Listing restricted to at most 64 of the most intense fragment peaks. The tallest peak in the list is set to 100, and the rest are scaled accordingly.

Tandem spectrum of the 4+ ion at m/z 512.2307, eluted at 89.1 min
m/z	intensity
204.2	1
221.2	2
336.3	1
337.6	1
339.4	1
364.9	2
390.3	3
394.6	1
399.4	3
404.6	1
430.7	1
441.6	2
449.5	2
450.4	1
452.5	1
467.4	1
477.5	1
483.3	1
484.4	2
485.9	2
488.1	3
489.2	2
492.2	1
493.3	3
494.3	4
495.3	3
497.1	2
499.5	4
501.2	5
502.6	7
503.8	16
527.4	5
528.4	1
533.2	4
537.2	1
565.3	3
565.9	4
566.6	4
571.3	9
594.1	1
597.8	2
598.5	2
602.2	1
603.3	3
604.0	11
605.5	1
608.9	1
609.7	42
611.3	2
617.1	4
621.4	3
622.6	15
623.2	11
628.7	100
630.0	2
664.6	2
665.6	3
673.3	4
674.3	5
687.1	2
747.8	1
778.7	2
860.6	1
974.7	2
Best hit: unassigned
Neutral mass: 2044.894 Da

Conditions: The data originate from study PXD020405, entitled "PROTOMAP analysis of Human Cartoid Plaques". The sample comes from Homo sapiens. Experimental condition: material: carotid atherosclerotic plaque tissue; clinical group: carotid atherosclerosis; method: SDS-PAGE in-gel tryptic digest, label-free LC-MS/MS; fraction: gel band 1. Proteolysis: trypsin. Tandem mass spectra were obtained by CID. The fragment scans are low resolution (about ±0.5 m/z).